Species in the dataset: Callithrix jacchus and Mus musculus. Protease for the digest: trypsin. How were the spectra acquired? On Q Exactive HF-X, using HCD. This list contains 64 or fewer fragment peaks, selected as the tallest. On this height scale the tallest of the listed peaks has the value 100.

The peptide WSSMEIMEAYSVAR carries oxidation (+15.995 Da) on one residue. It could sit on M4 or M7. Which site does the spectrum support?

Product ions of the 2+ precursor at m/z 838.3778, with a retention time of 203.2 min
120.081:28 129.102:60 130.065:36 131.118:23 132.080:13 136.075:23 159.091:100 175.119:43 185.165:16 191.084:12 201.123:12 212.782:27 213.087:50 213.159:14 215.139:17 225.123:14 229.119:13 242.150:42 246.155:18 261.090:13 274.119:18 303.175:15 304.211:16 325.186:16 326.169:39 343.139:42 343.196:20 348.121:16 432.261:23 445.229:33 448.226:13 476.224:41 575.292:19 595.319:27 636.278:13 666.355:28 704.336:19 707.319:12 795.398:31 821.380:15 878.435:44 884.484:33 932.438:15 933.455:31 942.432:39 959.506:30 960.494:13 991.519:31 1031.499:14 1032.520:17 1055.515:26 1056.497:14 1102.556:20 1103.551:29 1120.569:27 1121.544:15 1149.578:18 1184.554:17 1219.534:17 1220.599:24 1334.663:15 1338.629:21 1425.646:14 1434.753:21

The modification is assigned to M7: WSSMEIM(ox)EAYSVAR. The assignment to M7 agrees with y8 at 942.432, y9 at 1055.515 and y10 at 1184.554, while the assignment to M4 does not.

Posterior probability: 0.99
Peak annotations:
175.119 y1 +R
246.155 y2 +A
595.319 y5 +YSV
666.355 y6 +A
795.398 y7 +E
942.432 y8 +M(ox)
1055.515 y9 +I
1184.554 y10 +E
274.119 b2 +WS
878.435 y8-CH4SO
991.519 y9-CH4SO
1338.629 y12-CH4SO
343.139 b3-H2O
348.121 internal SME
136.075 imm(Y)
159.091 imm(W)